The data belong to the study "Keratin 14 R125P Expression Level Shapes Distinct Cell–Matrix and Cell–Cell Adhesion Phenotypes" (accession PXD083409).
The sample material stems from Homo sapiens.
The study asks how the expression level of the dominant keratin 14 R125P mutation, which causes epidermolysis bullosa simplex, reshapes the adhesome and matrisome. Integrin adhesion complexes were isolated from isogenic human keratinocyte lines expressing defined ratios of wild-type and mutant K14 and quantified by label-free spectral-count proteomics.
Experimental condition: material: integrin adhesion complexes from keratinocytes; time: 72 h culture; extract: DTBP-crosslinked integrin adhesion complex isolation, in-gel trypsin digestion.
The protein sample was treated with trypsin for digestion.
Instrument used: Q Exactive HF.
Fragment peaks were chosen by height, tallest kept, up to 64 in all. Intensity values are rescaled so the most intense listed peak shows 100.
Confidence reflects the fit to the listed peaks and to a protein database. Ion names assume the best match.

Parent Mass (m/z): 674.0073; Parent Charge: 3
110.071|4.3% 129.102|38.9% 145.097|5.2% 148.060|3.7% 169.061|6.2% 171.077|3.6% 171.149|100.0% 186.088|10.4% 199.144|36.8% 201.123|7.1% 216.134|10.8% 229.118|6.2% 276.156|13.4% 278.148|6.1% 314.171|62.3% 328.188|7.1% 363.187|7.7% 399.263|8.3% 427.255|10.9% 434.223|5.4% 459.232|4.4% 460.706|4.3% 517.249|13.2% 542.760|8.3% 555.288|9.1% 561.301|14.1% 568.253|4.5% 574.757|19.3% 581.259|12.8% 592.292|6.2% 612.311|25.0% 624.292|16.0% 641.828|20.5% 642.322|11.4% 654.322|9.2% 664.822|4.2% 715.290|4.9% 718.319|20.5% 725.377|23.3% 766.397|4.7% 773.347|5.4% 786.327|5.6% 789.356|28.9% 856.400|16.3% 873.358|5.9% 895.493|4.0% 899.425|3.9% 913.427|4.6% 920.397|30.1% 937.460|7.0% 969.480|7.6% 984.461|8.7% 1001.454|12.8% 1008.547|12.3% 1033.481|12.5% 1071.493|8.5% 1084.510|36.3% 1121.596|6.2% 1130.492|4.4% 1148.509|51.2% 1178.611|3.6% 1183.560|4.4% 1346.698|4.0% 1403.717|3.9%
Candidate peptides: not identified